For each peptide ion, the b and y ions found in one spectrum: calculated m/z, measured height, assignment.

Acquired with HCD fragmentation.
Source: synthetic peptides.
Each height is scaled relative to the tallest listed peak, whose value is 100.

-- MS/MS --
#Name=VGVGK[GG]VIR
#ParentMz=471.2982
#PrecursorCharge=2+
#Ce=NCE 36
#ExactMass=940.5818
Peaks
157.097	17.0% b2
175.119	16.0% y1
256.166	1.0% b3
288.203	10.0% y2
315.208	7.0% y4 2+
343.719	5.0% y5 2+
387.271	16.0% y3
393.253	5.0% y6 2+
421.764	2.0% y7 2+
555.325	3.0% b5
629.409	18.0% y4
686.431	100.0% y5
785.499	25.0% y6
842.521	75.0% y7

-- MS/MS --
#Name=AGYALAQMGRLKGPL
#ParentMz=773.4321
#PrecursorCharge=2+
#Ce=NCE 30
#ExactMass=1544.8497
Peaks
229.155	58.6% y2
286.176	37.9% y3
292.129	72.4% b3
363.166	79.3% b4
414.271	17.2% y4
476.250	20.7% b5
535.811	13.8% y10 2+
547.287	20.7% b6
592.353	20.7% y11 2+
627.871	31.0% y12 2+
630.848	3.4% b12 2+
659.358	13.8% b13 2+
675.346	10.3% b7
707.885	6.9% b14 2+
709.403	13.8% y13 2+
740.478	41.4% y7
863.408	10.3% b9
871.518	41.4% y8
999.577	65.5% y9
1019.509	10.3% b10
1070.614	100.0% y10
1132.593	13.8% b11
1183.698	37.9% y11
1254.735	13.8% y12
1260.688	41.4% b12
1317.710	17.2% b13

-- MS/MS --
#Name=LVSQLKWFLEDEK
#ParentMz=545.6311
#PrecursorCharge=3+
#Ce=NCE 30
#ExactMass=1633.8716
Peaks
147.113	7.0% y1
213.160	18.0% b2
276.155	16.0% y2
391.182	8.0% y3
428.250	3.0% b4
520.225	10.0% y4
547.779	3.0% y8 2+
604.322	7.0% y9 2+
633.309	12.0% y5
668.351	2.0% y10 2+
711.867	100.0% y11 2+
761.401	23.0% y12 2+
780.377	14.0% y6
966.457	26.0% y7
1094.552	12.0% y8
1207.636	7.0% y9

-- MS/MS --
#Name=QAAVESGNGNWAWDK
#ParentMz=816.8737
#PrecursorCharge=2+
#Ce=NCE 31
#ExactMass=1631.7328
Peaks
147.113	29.0% y1
200.103	78.0% b2
262.140	54.0% y2
271.140	96.0% b3
370.208	17.0% b4
448.219	70.0% y3
499.251	5.0% b5
519.256	57.0% y4
705.336	33.0% y5
819.378	6.0% y6
876.400	26.0% y7
990.443	19.0% y8
1047.464	64.0% y9
1134.496	100.0% y10
1263.539	97.0% y11
1362.607	27.0% y12
1433.644	18.0% y13